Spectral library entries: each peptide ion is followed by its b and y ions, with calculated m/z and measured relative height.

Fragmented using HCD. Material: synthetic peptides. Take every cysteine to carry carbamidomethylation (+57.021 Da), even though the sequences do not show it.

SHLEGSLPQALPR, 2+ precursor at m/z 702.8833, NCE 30
175.119 3 y1+
225.098 100 b2+
272.172 10 y2+
338.182 45 b3+
385.256 2 y3+
456.293 3 y4+
467.225 12 b4+
524.246 3 b5+
611.278 7 b6+
659.367 12 y12++
681.404 40 y6+
724.362 6 b7+
794.488 8 y7+
881.520 12 y8+
938.542 52 y9+
1067.584 82 y10+
1133.595 2 b11+
1180.668 85 y11+

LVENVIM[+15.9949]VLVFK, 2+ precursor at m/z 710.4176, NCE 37
147.113 31 y1+
213.160 100 b2+
294.181 67 y2+
342.202 15 b3+
393.250 29 y3+
433.264 2 y7++
456.245 25 b4+
506.334 39 y4+
555.314 13 b5+
605.402 26 y5+
668.398 2 b6+
752.438 31 y6+
815.433 8 b7+
865.522 41 y7+
914.502 7 b8+
964.590 8 y8+
1078.633 10 y9+
1126.654 2 b10+
1207.676 16 y10+

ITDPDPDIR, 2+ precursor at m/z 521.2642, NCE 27
175.119 2 y1+
215.139 27 b2+
288.203 27 y2+
308.158 1 y5++
330.166 12 b3+
356.685 27 y6++
414.198 16 y7++
464.722 1 y8++
500.283 49 y4+
542.246 2 b5+
615.310 6 y5+
712.362 100 y6+
754.325 2 b7+
827.389 57 y7+
928.437 31 y8+

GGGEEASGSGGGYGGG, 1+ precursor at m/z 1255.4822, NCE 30
353.146 39 y4+
524.210 43 y7+
611.242 48 y8+
668.263 92 y9+
755.295 100 y10+
826.333 46 y11+
1066.407 35 b13+

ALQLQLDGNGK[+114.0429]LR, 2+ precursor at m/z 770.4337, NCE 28
175.119 13 y1+
185.128 18 b2+
288.203 9 y2+
313.187 85 b3+
426.271 29 b4+
554.330 17 b5+
557.802 4 y9++
587.362 14 y4+
614.344 11 y10++
667.414 18 b6+
678.373 18 y11++
701.405 10 y5+
734.915 4 y12++
758.427 50 y6+
782.441 3 b7+
873.454 78 y7+
986.538 100 y8+
1114.596 84 y9+
1227.680 55 y10+
1252.664 4 b11+
1355.739 5 y11+

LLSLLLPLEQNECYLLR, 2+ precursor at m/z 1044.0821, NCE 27
175.119 2 y1+
227.175 6 b2+
314.207 13 b3+
427.292 21 b4+
540.376 16 b5+
717.856 12 y11++
774.398 5 y12++
967.467 2 y7+
1095.525 5 y8+
1224.568 5 y9+
1337.652 2 y10+
1434.705 100 y11+
1547.789 16 y12+
1660.873 5 y13+

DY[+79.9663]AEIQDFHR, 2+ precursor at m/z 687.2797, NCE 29
175.119 20 y1+
312.178 17 y2+
359.064 73 b2+
408.212 3 y6++
430.101 50 b3+
459.246 25 y3+
472.733 2 y7++
508.251 21 y8++
559.144 66 b4+
574.273 44 y4+
629.766 12 y9++
672.228 15 b5+
702.332 100 y5+
815.416 65 y6+
915.313 2 b7+
944.458 34 y7+
1015.496 39 y8+
1199.441 6 b9+

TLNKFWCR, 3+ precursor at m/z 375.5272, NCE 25
175.119 6 y1+
215.139 12 b2+
334.652 2 y4++
335.150 16 y2+
398.700 30 y5++
455.721 100 y6++
512.263 44 y7++
521.229 50 y3+
668.297 72 y4+
796.392 7 y5+
910.435 1 y6+